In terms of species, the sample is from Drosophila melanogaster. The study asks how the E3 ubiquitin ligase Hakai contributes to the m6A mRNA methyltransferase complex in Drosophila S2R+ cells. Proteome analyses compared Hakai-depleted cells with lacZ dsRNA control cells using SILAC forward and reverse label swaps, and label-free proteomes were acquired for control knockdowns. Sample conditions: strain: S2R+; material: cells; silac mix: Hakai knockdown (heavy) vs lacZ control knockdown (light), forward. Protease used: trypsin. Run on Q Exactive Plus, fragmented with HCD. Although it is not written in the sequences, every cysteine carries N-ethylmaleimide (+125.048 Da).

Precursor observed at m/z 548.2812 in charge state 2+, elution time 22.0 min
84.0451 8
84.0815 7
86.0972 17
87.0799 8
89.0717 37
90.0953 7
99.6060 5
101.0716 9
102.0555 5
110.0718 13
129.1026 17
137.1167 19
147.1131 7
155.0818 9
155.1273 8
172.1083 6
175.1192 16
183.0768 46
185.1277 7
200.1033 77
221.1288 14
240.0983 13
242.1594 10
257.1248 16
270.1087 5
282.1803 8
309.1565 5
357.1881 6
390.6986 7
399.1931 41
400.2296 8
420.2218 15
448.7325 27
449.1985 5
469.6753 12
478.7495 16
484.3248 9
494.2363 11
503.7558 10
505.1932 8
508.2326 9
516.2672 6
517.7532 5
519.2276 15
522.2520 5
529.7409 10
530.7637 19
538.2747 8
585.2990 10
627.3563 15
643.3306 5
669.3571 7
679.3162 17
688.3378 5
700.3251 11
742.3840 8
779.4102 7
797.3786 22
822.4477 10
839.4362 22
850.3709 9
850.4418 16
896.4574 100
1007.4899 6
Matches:
  AQGPDGGLSASK[Label:13C(6)15N(2)], 99%
Mods: a heavy SILAC label on K12
Chemical formula: C38[13C]6H74N12[15N]2O18
Mass error: +2.8 ppm
Matched intensity: 49%
Protein match: Nicotinate phosphoribosyltransferase (Naprt, Q9VQX4)
Position in protein: 185-196
Organism: Drosophila melanogaster
Precursor neutral mass: 1094.548 Da
Residues the ladder does not order: A1-Q2, G6-L8, S9-A10
Labelled peaks: 896.4574 y10, 200.1033 b2, 183.0768 b2-17, 448.7325 y10^2+, 839.4362 y9, 137.1167 y1-18, 86.0972 immonium L/I, 257.1248 b3, 420.2218 y9^2+, 627.3563 y7, 240.0983 b3-17, 503.7558 y11-18^2+, 242.1594 y2, 101.0716 immonium Q, 155.0818 internal GP, 400.2296 y4, 742.3840 y8, 84.0451 immonium Q-17, 155.1273 y1, 172.1083 a2, 1007.4899 y11-17, 270.1087 internal GPD